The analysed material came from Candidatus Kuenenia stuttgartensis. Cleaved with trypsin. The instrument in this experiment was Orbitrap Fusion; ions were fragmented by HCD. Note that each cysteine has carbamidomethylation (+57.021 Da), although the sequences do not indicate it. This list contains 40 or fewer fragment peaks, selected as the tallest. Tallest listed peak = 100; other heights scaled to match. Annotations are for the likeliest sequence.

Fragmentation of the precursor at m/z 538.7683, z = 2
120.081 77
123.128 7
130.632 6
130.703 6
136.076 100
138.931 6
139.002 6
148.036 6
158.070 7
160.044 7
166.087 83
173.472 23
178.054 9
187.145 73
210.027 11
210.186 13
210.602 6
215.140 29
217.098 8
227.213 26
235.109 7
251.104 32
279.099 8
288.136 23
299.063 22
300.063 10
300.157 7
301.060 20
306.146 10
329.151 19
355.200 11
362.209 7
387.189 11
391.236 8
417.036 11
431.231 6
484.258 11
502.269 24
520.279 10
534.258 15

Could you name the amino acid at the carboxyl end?
F, phenylalanine.

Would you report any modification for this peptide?
The answer is no.

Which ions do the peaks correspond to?
120.081 F immonium
136.076 Y immonium
166.087 y1+
187.145 a2+
215.140 b2+
217.098 internal FS-H2O
235.109 internal FS
251.104 internal DY-CO
279.099 internal DY
288.136 internal FSA-H2O
300.157 internal AID
306.146 internal FSA
329.151 y2+
362.209 b3+
387.189 internal SAID
431.231 b4-H2O+
502.269 b5-H2O+
520.279 b5+

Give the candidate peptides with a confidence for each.
1) TIFSAIDYF (prob. 0.99)

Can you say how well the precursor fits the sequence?
The calculated m/z equals 538.7686; accordingly, the error equals -0.5 ppm.